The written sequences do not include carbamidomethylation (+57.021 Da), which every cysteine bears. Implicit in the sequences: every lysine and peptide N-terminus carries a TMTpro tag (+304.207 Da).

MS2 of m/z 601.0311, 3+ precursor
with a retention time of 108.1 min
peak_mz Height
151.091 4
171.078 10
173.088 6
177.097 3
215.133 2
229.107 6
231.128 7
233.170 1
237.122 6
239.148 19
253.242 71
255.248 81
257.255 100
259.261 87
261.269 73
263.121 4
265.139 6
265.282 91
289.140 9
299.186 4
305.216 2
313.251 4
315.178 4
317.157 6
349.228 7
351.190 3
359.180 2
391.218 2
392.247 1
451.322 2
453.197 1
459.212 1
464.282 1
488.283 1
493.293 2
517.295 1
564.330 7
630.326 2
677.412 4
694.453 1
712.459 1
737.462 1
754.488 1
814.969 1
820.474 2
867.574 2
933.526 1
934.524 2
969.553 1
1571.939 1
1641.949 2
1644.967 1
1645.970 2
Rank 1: STAIQELFKR
Reliability: 85%
Molecular formula: C69[13C]14H139N17[15N]4O22 | Calculated mass: 1800.0755 Da | Mass error: -2.2 ppm | Share of listed intensity explained: 3% | Bonds covered: 6 of 9 | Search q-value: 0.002 | Neutral mass: 1800.071 Da | Residues whose order the peaks leave open: Q5-E6, F8-R10
Fragment ions:
305.216: whole tag
392.247: b1
493.293: b2
564.330: b3
677.412: b4
737.462: y3-NH3
754.488: y3
867.574: y4
934.524: b6

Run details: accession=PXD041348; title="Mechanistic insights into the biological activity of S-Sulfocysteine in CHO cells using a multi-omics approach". In terms of species, the sample is from Cricetulus griseus. Cell pellets lysed in RIPA, reduced/alkylated, on-bead trypsin digestion (KingFisher), TMTpro 16plex labeling, mixed, high-pH reversed-phase fractionation; nanoLC on Aurora C18 column with timsTOF Pro in DDA-PASEF positive mode. Conditions of this sample: run type: fraction series; strain: CHO-K1 GS; material: cells; extract: tryptic peptides, high pH reversed-phase fraction; fraction: fraction 4. The peptides result from digestion with trypsin. Instrument = timsTOF Pro.